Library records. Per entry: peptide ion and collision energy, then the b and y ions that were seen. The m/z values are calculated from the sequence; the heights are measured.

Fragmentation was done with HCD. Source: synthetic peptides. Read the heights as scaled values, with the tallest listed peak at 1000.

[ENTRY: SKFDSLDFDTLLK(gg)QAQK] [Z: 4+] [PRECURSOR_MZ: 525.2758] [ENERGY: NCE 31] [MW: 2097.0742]
Ion m/z      intensity    annotation
147.1128     460          y1+
216.1343     200          b2+
275.1714     140          y2+
283.1345     90           b5++
346.2085     350          y3+
358.7061     100          y5++
415.2481     330          y6++
471.7902     200          y7++
474.2671     500          y4+
478.2296     280          b4+
522.3140     120          y8++
565.2617     1000         b5+
579.8275     180          y9++
653.3617     270          y10++
678.3457     100          b6+
710.8752     510          y11++
716.4050     960          y5+
793.3727     360          b7+
829.4890     900          y6+
942.5731     200          y7+
1043.6207    180          y8+
1158.6477    150          y9+

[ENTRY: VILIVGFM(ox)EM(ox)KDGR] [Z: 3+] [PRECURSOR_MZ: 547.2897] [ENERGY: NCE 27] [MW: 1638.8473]
Ion m/z      intensity    annotation
213.1598     340          b2+
232.1404     110          y2+
326.2438     160          b3+
439.3279     50           b4+
449.6915     10           y7++
523.2257     30           y8++
538.3963     10           b5+
551.7365     300          y9++
601.2706     610          y10++
657.8127     380          y11++
714.3547     1000         y12++
751.3403     10           y6+
770.8967     50           y13++
898.3757     10           y7+
1102.4656    40           y9+
1201.5341    30           y10+

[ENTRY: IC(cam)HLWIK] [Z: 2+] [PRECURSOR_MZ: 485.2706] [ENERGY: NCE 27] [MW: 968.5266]
Ion m/z      intensity    annotation
147.1128     370          y1+
260.1969     150          y2+
274.1220     320          b2+
348.7132     300          y5++
355.6758     60           b5++
411.1809     260          b3+
428.7285     910          y6++
446.2762     320          y3+
524.2650     180          b4+
559.3602     230          y4+
696.4191     1000         y5+
710.3443     380          b5+
823.4283     190          b6+
856.4498     590          y6+

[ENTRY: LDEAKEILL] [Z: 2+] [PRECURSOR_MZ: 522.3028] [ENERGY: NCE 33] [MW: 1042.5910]
Ion m/z      intensity    annotation
132.1019     610          y1+
229.1183     460          b2+
245.1860     260          y2+
343.6714     20           b6++
358.1609     120          b3+
429.1980     150          b4+
557.2930     120          b5+
615.4076     70           y5+
686.3356     790          b6+
686.4447     70           y6+
799.4196     1000         b7+
815.4873     150          y7+
912.5037     220          b8+
930.5142     150          y8+

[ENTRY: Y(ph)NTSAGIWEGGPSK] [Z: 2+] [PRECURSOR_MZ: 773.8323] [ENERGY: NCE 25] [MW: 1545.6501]
Ion m/z      intensity    annotation
147.1128     100          y1+
331.1976     100          y3+
358.0799     550          b2+
388.2191     110          y4+
445.2405     300          y5+
459.1275     310          b3+
574.2831     250          y6+
617.1967     30           b5+
760.3624     980          y7+
787.3022     150          b7+
873.4465     140          y8+
930.4680     1000         y9+
1001.5051    500          y10+
1088.5371    620          y11+
1189.5848    440          y12+